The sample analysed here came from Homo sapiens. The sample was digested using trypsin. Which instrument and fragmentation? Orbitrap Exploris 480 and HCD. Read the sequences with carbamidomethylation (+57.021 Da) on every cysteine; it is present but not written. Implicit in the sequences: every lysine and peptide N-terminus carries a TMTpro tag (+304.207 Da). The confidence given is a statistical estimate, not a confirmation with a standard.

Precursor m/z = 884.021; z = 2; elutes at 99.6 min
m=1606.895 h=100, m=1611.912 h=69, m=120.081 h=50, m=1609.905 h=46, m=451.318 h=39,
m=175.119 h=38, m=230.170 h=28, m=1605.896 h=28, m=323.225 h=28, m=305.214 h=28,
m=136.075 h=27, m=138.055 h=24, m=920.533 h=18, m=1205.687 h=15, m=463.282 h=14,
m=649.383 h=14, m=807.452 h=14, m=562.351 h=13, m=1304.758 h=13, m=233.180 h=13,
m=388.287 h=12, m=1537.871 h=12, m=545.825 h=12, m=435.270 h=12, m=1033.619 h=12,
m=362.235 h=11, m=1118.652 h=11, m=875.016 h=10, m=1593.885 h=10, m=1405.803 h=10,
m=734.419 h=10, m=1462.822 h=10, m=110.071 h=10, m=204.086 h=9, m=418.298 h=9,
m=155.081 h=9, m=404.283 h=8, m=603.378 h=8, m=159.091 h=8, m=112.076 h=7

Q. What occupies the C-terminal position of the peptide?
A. It is arginine (R).

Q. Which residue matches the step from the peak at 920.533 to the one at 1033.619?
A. With a residue mass of 113.084, leucine or isoleucine (L/I) matches the gap of 113.086.

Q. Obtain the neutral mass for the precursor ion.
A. 1766.027 Da; that is (m/z − 1.00728) times 2.

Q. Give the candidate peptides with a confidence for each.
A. GTVSGTLIGLEFIR [99%]

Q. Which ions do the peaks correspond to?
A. [(120.081, "immonium F"), (175.119, "y1"), (305.214, "tag ion"), (920.533, "b7"), (1205.687, "y11"), (463.282, "b2"), (649.383, "b4"), (807.452, "b6"), (562.351, "b3"), (1304.758, "y12"), (435.270, "y3"), (1033.619, "b8"), (362.235, "b1"), (1118.652, "y10"), (875.016, "precursor-H2O++"), (1405.803, "y13"), (734.419, "y6")]

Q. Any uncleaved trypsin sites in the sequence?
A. No.

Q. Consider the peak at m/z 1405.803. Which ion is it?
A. Peak m/z 1405.803 -> y13: the last 13 residues (TVSGTLIGLEFIR), charge 1+.

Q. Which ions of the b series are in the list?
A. b1, b2, b3, b4, b6, b7 and b8.

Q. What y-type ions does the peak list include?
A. y1, y3, y6, y10, y11, y12 and y13.